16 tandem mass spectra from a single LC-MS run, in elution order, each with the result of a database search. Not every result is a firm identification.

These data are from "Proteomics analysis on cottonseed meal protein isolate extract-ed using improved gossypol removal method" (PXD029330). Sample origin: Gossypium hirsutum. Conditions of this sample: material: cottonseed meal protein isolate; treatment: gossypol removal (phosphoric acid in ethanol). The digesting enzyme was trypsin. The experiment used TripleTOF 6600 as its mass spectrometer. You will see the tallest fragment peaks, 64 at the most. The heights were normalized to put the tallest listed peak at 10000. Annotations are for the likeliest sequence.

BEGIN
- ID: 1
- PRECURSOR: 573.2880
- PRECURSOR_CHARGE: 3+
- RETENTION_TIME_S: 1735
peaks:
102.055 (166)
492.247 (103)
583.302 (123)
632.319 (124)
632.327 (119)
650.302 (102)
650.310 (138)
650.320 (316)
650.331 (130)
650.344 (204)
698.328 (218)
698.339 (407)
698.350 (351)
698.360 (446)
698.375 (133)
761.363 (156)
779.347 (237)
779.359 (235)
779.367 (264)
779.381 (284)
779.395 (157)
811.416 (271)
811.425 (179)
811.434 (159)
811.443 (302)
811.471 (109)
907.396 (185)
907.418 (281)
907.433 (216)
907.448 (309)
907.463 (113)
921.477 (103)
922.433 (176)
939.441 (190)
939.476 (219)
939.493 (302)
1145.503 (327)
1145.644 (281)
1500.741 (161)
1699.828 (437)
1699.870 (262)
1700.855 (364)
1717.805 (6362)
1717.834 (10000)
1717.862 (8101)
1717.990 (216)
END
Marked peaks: 698.350 = y6, 811.434 = y7 +L, 939.493 = y8 +Q, 650.331 = b6, 779.367 = b7 +E, 907.433 = b8 +Q, 921.477 = y8-18, 632.319 = b6-18, 761.363 = b7-18, 1717.862 = p, 102.055 = E immonium
Ranking:
1) RYATGTEQLDLDHAK (0.90)
Specificity: one end was not made by the enzyme

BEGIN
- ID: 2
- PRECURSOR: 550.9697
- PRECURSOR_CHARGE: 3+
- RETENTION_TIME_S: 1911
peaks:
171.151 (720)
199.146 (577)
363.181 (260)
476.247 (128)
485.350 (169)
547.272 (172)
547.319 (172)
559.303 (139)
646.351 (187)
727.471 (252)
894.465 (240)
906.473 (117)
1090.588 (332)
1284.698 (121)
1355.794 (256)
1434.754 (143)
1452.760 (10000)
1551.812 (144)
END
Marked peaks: 476.247 = y4, 646.351 = y6 +VA, 894.465 = y8 +TF, 1090.588 = y10 +PV, 1452.760 = y14, 1551.812 = y15 +V, 199.146 = b2 +VV, 1434.754 = y14-18, 171.151 = a2
Ranking:
1) VVPAGHPVTFVASQNK (0.90)
Specificity: one end was not made by the enzyme

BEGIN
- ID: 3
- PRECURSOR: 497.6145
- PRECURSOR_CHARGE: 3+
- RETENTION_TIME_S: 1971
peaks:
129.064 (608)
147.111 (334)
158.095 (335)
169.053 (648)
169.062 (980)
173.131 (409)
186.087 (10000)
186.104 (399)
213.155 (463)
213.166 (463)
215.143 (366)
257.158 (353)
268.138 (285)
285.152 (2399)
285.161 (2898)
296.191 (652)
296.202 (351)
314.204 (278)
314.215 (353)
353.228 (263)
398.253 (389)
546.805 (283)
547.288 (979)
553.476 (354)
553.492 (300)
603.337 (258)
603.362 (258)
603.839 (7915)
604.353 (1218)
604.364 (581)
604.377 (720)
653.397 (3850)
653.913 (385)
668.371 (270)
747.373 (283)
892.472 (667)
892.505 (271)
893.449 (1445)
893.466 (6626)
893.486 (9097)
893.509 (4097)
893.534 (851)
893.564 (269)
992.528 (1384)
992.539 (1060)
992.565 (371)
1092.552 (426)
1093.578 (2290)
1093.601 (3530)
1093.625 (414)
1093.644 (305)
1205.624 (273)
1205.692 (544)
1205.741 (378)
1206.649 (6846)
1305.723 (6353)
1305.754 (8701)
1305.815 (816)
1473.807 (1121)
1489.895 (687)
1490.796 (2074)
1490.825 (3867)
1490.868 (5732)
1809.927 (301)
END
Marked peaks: 147.111 = y1 +K, 173.131 = y3^2+ +VV, 668.371 = y6 +N[Deamidated]HA, 893.486 = y8 +PQ, 992.565 = y9 +V, 1093.601 = y10 +T, 603.839 = y11^2+ +I, 1305.754 = y12 +V, 186.087 = b2 +GQ, 285.152 = b3 +V, 169.062 = b2-17, 158.095 = a2, 257.158 = a3, 1490.825 = p
Ranking:
1) GQVITVPQN[Deamidated]HAVVK (0.85)

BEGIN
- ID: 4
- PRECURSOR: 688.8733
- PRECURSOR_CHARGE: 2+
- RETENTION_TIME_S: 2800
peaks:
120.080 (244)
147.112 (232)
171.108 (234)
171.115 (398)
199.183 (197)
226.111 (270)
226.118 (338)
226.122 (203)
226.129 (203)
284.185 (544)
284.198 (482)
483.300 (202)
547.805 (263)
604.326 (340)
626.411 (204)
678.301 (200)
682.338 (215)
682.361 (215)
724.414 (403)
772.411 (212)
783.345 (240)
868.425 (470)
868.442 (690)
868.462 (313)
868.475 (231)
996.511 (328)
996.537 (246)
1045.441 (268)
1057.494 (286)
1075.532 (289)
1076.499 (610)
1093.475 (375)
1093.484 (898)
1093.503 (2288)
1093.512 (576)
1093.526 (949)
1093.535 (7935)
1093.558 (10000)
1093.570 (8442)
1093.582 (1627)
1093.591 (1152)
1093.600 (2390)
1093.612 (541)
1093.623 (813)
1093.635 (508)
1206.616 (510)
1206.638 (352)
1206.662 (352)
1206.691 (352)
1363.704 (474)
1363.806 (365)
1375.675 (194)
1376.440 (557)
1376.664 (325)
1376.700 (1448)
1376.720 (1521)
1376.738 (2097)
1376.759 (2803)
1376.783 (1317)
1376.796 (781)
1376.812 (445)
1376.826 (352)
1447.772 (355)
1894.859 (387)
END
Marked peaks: 147.112 = y1 +K, 682.361 = y6, 868.442 = y7 +W, 996.511 = y8 +Q, 1093.558 = y9 +P, 1206.638 = y10 +I, 171.115 = b2 +GL, 284.198 = b3 +I, 1093.582 = b10, 1376.738 = p
Ranking:
1) GLIPQWNVNAHK (0.99)
Specificity: one end was not made by the enzyme

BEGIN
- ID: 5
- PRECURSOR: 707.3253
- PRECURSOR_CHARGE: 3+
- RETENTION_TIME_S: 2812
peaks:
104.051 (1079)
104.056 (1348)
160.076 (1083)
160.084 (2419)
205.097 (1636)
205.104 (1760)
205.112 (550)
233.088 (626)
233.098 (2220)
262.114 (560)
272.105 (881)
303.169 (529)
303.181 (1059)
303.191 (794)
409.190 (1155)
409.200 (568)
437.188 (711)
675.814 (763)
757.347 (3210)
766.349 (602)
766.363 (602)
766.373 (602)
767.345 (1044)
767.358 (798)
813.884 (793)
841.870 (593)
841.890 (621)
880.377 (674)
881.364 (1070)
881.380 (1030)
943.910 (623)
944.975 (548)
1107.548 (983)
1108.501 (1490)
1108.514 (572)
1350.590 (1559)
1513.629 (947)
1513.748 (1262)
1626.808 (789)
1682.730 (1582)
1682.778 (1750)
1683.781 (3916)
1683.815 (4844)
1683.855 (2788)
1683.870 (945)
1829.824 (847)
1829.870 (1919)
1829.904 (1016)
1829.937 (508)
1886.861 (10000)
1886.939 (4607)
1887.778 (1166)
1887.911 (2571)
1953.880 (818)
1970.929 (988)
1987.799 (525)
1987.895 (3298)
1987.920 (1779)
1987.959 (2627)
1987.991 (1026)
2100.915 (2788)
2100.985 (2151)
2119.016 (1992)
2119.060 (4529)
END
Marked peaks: 303.181 = y2 +QR, 767.345 = y6, 881.380 = y7 +N, 1108.514 = y9 +NI, 1350.590 = y11 +NQ, 675.814 = y11^2+, 757.347 = y12^2+ +Y, 813.884 = y13^2+ +L, 1683.781 = y14 +G, 233.098 = b2 +MT, 437.188 = b4 +GF, 1970.929 = y17-18, 272.105 = b3-18, 1108.501 = b10-18, 205.104 = a2, 409.190 = a4, 104.051 = M immonium
Ranking:
1) MTGFGLYNQNINPDHN[Deamidated]QR (0.45)
2) MTGFGLYNQNIN[Deamidated]PDHNQR (0.40)
The site of the modification is ambiguous.

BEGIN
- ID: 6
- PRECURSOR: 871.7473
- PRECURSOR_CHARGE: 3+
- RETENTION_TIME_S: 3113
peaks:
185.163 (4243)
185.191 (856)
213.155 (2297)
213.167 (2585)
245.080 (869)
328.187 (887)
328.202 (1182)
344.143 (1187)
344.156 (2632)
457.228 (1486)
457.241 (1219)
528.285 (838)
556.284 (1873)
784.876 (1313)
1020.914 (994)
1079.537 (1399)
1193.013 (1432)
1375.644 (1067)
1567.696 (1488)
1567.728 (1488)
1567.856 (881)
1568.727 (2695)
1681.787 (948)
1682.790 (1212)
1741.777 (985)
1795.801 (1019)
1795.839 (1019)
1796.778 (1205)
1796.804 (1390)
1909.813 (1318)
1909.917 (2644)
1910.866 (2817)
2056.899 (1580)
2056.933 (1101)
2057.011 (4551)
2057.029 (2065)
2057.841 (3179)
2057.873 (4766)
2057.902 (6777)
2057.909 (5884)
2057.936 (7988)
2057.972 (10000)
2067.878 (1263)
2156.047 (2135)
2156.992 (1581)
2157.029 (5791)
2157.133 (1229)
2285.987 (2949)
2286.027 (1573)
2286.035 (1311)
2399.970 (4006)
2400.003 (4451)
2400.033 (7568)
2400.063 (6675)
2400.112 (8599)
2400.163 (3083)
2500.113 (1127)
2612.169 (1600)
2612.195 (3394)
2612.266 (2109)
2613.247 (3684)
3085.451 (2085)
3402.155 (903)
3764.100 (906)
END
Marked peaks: 1568.727 = y13, 784.876 = y13^2+, 1682.790 = y14 +N, 1796.804 = y15 +N, 1910.866 = y16 +N, 2057.936 = y17 +F, 2157.029 = y18 +V, 2286.035 = y19 +E, 2500.113 = y21 +VD, 328.187 = b3 +LVD, 457.228 = b4 +E, 556.284 = y4-17, 185.163 = a2, 344.143 = internal VDE
Ranking:
1) LVDEVFNNNPQ[Deamidated]ESYFVSGQNRR (0.45)
2) LVDEVFNNNPQESYFVSGQ[Deamidated]NRR (0.30)
3) LVDEVFNNNPQESYFVSGQN[Deamidated]RR (0.05)
The site of the modification is ambiguous.

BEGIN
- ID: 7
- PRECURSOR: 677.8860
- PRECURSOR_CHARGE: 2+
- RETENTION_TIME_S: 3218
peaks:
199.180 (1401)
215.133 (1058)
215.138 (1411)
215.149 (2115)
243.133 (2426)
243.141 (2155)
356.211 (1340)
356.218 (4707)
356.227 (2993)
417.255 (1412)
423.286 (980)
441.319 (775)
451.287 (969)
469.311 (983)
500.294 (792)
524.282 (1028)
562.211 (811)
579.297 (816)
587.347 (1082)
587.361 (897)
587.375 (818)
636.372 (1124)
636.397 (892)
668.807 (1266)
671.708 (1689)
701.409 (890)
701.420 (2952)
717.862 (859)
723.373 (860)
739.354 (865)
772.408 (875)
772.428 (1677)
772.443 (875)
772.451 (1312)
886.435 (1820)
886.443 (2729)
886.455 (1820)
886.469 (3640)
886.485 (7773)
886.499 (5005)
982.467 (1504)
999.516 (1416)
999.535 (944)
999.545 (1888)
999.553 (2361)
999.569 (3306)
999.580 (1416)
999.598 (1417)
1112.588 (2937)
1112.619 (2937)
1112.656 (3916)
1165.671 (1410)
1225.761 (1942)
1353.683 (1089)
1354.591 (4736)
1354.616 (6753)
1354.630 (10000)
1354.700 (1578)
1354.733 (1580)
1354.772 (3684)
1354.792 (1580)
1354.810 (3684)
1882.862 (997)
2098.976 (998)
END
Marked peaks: 587.347 = y5, 772.428 = y7 +AN, 886.469 = y8 +N, 999.553 = y9 +I, 243.133 = b2 +EL, 356.218 = b3 +L, 451.287 = b4-18, 636.372 = b6-18, 215.138 = a2, 1354.772 = p
Ranking:
1) ELLINANGIIER (0.85)

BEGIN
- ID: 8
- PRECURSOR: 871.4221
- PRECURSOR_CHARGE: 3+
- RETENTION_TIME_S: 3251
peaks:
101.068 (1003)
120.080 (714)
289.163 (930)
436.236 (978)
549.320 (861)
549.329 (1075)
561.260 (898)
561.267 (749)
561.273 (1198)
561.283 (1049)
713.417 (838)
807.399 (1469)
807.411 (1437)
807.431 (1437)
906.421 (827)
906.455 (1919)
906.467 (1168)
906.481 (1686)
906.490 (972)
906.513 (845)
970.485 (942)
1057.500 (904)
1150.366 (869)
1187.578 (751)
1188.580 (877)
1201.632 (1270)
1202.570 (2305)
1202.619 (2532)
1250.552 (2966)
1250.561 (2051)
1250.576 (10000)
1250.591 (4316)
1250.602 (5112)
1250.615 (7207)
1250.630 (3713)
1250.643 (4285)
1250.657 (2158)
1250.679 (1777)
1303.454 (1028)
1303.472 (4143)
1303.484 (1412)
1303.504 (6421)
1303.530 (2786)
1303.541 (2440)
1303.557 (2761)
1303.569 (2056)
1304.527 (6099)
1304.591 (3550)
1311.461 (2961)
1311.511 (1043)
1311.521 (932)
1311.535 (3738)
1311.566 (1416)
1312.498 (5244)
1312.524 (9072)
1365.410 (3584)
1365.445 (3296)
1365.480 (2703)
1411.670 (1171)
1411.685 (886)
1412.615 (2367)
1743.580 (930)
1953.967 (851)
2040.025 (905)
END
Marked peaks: 289.163 = y2 +NR, 561.273 = y5 +SGQ, 807.411 = y7 +FV, 970.485 = y8 +Y, 1057.500 = y9 +S, 1411.670 = y12 +PQE, 120.080 = F immonium
Ranking:
1) RLVDEVFNNNPQESYFVSGQNR (0.65)

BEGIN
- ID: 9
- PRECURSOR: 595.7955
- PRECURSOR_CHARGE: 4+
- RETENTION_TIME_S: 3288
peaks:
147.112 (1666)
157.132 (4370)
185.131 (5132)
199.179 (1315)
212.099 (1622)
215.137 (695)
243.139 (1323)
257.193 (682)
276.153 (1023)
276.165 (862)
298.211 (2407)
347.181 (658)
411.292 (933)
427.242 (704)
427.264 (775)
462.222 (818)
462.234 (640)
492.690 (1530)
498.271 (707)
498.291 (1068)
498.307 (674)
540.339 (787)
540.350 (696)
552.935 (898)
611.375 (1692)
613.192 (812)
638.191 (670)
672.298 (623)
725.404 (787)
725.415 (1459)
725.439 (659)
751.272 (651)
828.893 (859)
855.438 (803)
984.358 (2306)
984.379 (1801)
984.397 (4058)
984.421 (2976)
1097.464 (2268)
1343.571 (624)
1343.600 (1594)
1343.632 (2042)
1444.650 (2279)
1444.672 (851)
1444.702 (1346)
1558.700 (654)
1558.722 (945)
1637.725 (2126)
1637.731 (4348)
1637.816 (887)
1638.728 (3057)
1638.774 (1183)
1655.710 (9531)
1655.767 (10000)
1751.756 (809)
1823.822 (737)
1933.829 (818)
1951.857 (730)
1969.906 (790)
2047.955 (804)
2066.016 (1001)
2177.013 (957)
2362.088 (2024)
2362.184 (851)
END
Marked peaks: 147.112 = y1 +K, 276.153 = y2 +E, 462.222 = y4 +DA, 984.379 = y8, 492.690 = y8^2+, 1097.464 = y9 +L, 1343.600 = y11 +FV, 672.298 = y11^2+, 1444.650 = y12 +T, 1558.700 = y13 +N, 1655.767 = y14 +P, 1969.906 = y17 +EAN, 185.131 = b2 +IA, 298.211 = b3 +I, 411.292 = b4 +L, 540.339 = b5 +E, 611.375 = b6 +A, 725.415 = b7 +N, 1637.731 = y14-18, 1638.728 = y14-17, 1751.756 = y15-18, 1823.822 = y16-17, 1951.857 = y17-18, 157.132 = a2, 462.234 = internal NTFV
Ranking:
1) IAILEANPNTFVLPHHC[Trioxidation]DAEK (0.85)

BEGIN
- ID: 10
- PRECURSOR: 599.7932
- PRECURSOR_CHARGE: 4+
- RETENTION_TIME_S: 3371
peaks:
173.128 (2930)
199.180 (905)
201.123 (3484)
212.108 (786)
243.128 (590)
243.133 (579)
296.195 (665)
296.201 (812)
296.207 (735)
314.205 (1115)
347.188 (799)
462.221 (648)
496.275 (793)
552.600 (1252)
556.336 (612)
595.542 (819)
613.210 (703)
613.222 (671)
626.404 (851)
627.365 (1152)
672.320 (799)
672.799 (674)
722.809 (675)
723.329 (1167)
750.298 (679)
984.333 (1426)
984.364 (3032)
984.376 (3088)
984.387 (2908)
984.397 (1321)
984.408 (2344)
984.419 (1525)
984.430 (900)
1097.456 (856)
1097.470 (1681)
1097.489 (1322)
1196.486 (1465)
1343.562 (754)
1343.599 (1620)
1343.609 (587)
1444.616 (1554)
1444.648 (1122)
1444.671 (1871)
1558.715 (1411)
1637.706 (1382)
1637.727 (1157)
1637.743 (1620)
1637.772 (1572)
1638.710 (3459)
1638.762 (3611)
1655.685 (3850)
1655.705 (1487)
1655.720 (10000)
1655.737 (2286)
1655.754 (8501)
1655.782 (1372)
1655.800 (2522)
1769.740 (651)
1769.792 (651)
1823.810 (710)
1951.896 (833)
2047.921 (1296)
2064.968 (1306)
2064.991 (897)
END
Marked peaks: 347.188 = y3 +AEK, 462.221 = y4 +D, 613.210 = y5 +C[Trioxidation], 984.387 = y8 +PHH, 1097.470 = y9 +L, 1343.609 = y11 +FV, 1444.648 = y12 +T, 1558.715 = y13 +N, 1655.754 = y14 +P, 1769.792 = y15 +N, 201.123 = b2 +LS, 314.205 = b3 +I, 556.336 = b5 +LE, 627.365 = b6 +A, 1637.743 = y14-18, 1638.710 = y14-17, 1823.810 = y16-17, 2064.968 = y18-18, 296.195 = b3-18, 173.128 = a2, 595.542 = p-17^4+
Ranking:
1) LSILEANPNTFVLPHHC[Trioxidation]DAEK (0.90)

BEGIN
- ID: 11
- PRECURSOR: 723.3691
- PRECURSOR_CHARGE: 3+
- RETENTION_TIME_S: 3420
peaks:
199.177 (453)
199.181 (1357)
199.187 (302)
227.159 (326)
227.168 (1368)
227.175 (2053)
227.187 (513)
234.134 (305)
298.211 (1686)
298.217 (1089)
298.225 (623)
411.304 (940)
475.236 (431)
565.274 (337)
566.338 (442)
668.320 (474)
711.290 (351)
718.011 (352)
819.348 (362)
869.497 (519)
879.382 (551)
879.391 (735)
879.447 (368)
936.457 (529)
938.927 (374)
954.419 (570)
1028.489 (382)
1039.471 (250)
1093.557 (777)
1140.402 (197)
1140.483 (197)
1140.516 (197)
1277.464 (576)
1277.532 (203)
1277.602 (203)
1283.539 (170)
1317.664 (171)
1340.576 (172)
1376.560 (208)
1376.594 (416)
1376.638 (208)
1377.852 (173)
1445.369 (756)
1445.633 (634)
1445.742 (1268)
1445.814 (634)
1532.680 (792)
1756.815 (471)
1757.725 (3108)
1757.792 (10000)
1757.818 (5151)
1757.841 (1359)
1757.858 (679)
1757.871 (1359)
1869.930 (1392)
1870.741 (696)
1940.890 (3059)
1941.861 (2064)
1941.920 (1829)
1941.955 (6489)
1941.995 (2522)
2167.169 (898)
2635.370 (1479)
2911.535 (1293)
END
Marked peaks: 1140.483 = y9, 1277.532 = y10 +H, 1376.594 = y11 +V, 1532.680 = y13 +GV, 1757.792 = y15 +PQ, 879.391 = y15^2+, 1941.920 = y17 +AL, 227.175 = b2 +II, 298.211 = b3 +A, 199.181 = a2
Ranking:
1) IIALPQGVVHWSYNDGNER (0.85)
Specificity: one end was not made by the enzyme

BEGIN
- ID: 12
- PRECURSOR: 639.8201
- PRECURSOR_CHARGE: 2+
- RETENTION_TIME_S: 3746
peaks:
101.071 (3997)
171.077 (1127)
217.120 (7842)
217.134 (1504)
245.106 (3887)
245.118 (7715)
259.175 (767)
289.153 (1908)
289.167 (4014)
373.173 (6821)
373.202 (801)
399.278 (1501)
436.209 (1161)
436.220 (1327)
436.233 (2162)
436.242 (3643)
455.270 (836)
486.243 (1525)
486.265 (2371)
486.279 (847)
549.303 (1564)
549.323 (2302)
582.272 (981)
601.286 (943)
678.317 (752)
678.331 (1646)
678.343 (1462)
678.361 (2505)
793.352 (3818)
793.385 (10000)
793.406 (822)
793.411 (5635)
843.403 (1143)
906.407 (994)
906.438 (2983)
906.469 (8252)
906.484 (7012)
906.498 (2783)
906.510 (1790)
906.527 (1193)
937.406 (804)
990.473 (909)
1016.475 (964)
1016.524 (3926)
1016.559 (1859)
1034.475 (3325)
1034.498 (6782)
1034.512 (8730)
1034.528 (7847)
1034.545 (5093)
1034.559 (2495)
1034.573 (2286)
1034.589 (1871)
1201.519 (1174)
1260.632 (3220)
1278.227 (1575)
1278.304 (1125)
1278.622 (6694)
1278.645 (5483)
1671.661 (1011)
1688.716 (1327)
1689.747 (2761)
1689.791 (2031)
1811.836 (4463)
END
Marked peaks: 289.167 = y3 +GGR, 436.233 = y4 +F, 549.323 = y5 +L, 678.361 = y6 +E, 793.385 = y7 +D, 906.469 = y8 +L, 1034.528 = y9 +Q, 245.118 = b2 +[Dimethyl]-SE, 373.173 = b3 +Q, 486.265 = b4 +L, 601.286 = b5 +D, 843.403 = b7 +EL, 990.473 = b8 +F, 1016.524 = y9-18, 217.120 = a2, 1278.645 = p, 101.071 = Q immonium
Ranking:
1) [Dimethyl]-SEQLDELFGGR (0.90)

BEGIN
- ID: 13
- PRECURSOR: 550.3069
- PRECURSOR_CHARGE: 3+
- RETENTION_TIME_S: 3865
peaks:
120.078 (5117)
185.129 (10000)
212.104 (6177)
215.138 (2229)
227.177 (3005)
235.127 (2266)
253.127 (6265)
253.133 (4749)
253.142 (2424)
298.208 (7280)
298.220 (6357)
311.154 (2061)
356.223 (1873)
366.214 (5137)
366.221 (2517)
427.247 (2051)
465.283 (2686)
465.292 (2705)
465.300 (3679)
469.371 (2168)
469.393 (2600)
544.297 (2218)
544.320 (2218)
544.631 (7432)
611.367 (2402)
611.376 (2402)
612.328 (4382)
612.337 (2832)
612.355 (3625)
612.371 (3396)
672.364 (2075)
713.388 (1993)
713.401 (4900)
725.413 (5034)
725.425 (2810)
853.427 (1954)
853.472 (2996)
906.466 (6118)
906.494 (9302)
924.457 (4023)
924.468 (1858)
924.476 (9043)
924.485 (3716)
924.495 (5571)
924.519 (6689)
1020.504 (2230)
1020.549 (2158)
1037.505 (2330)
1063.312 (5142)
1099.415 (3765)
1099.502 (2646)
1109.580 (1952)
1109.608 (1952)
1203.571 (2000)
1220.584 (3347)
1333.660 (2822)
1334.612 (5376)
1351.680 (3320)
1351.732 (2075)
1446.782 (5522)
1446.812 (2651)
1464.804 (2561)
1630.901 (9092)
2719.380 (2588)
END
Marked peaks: 253.127 = y2 +PH, 366.214 = y3 +L, 465.283 = y4 +V, 612.355 = y5 +F, 713.401 = y6 +T, 924.495 = y8 +PN, 1109.580 = y10 +AN, 1351.680 = y12 +LE, 1464.804 = y13 +I, 185.129 = b2 +IA, 298.208 = b3 +I, 611.376 = b6 +LEA, 725.425 = b7 +N, 906.494 = y8-18, 1220.584 = y11-18, 1446.782 = y13-18, 1020.549 = b10-17, 544.297 = p-18^3+, 544.631 = p-17^3+, 120.078 = F immonium
Ranking:
1) IAILEANPNTFVLPH (0.99)
Specificity: one end was not made by the enzyme

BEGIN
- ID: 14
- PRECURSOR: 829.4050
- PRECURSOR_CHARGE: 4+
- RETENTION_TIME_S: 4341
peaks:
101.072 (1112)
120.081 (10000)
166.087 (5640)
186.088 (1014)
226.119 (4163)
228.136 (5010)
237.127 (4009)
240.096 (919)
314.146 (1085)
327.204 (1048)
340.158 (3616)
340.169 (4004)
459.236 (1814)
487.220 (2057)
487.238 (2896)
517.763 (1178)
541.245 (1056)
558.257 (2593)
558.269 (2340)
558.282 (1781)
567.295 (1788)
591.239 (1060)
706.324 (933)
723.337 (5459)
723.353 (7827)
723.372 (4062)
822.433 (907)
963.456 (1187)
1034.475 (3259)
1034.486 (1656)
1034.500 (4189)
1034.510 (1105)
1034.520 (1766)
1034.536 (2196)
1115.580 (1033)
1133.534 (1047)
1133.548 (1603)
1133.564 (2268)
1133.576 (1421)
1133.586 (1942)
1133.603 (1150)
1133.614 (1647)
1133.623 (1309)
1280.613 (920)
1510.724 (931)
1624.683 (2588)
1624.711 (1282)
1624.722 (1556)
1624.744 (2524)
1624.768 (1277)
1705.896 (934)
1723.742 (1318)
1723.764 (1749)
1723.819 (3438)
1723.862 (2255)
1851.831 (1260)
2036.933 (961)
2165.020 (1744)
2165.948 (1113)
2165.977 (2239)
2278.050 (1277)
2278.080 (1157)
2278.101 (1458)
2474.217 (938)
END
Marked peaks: 166.087 = y1 +F, 237.127 = y2 +A, 723.353 = y6, 822.433 = y7 +V, 228.136 = b2 +VQ, 327.204 = b3 +V, 963.456 = b9, 1034.500 = b10 +A, 517.763 = b10^2+, 1133.564 = b11 +V, 567.295 = b11^2+, 1280.613 = b12 +F, 1510.724 = b14 +DD, 1624.744 = b15 +N, 1723.819 = b16 +V, 2165.977 = b20, 706.324 = y6-17, 2165.020 = y19-17, 1115.580 = b11-18, 558.282 = b11-18^2+, 186.088 = internal QG, 226.119 = internal PQ, 314.146 = internal QGQ, 558.269 = internal PQNFA, 101.072 = Q immonium, 120.081 = F immonium
Ranking:
1) VQVVNHNGDAVFDDNVEQGQLLTVPQNFAF (0.90)
Specificity: one end was not made by the enzyme

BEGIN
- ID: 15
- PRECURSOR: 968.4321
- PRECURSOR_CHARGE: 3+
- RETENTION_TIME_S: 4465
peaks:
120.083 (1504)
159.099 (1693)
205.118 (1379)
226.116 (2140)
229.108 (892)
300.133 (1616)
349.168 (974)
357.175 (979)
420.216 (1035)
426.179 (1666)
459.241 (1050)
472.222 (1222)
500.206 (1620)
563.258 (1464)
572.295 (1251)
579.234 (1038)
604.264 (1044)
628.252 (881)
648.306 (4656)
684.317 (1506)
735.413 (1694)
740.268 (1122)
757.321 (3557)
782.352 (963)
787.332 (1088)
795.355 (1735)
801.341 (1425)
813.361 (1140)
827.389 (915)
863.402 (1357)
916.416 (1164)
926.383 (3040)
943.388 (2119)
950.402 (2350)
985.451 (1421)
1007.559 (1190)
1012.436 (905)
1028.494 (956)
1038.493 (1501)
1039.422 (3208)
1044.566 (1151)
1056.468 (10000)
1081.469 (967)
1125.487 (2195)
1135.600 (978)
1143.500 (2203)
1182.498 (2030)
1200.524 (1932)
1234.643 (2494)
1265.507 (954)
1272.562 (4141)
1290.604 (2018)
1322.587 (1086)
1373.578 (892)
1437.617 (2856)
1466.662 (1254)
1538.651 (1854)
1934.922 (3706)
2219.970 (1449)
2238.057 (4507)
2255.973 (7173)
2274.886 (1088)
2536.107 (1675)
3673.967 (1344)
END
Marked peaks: 205.118 = y2 +VS, 349.168 = y4 +GS, 420.216 = y5 +A, 648.306 = y7 +PM, 863.402 = y9 +NT, 1466.662 = y15, 500.206 = b5, 757.321 = b8 +GAE, 943.388 = b9 +W, 1056.468 = b10 +I, 1143.500 = b11 +S, 1437.617 = b13 +FF, 2255.973 = b21, 1125.487 = b11-18, 1272.562 = b12-18, 120.083 = F immonium
Ranking:
1) QAGNEGAEWISFFTNSEATNTPMAGSVS (0.90)
Specificity: one end was not made by the enzyme

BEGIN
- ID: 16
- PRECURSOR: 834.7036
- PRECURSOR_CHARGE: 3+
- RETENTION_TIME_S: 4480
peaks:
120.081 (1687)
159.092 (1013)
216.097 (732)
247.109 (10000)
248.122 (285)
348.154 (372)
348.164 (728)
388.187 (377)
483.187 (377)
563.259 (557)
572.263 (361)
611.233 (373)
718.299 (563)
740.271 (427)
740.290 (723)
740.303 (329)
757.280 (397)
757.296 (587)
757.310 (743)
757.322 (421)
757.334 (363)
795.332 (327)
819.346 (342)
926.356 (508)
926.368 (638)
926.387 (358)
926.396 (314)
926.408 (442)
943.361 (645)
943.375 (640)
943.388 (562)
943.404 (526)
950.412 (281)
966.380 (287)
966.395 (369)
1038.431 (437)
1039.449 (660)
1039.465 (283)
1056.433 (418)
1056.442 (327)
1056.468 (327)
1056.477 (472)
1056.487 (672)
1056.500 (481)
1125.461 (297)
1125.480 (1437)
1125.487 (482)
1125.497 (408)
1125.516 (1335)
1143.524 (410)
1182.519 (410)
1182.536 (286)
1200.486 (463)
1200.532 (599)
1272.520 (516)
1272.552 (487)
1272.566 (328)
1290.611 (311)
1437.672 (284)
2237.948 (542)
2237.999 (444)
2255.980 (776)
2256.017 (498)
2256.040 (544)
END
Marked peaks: 247.109 = y2 +PM, 348.154 = y3 +T, 563.259 = y5 +TN, 757.310 = b8, 943.388 = b9 +W, 1056.477 = b10 +I, 1143.524 = b11 +S, 1437.672 = b13 +FF, 2255.980 = b21, 483.187 = b5-17, 611.233 = b7-17, 740.290 = b8-17, 926.368 = b9-17, 1039.449 = b10-17, 1125.497 = b11-18, 1272.566 = b12-18, 2237.948 = b21-18, 216.097 = internal TN, 120.081 = F immonium, 159.092 = W immonium
Ranking:
1) QAGNEGAEWISFFTNSEATNTPM (0.90)
Specificity: one end was not made by the enzyme